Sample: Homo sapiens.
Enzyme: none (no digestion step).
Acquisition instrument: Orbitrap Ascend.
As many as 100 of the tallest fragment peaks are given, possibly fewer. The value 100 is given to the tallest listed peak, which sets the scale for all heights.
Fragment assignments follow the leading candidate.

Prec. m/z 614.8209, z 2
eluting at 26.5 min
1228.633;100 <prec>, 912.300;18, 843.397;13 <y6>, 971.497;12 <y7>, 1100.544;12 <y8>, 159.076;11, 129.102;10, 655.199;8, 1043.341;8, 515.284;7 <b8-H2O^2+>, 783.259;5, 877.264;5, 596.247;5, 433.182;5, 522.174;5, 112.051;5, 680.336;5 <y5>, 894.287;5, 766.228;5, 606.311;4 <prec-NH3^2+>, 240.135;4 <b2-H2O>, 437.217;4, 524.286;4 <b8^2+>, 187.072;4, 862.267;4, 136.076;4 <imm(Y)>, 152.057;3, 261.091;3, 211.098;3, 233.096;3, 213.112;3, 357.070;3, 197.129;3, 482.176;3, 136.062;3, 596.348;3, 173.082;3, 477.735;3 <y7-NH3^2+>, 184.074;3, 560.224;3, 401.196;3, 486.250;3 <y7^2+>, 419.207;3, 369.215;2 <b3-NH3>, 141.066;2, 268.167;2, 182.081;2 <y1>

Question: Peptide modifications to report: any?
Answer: No.

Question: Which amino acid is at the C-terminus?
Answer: Y (tyrosine).

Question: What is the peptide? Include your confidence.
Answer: KEKYINRDY (very high, 99%)

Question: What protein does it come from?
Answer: Procollagen-lysine,2-oxoglutarate 5-dioxygenase 2 (PLOD2, O00469), residues 541 to 549.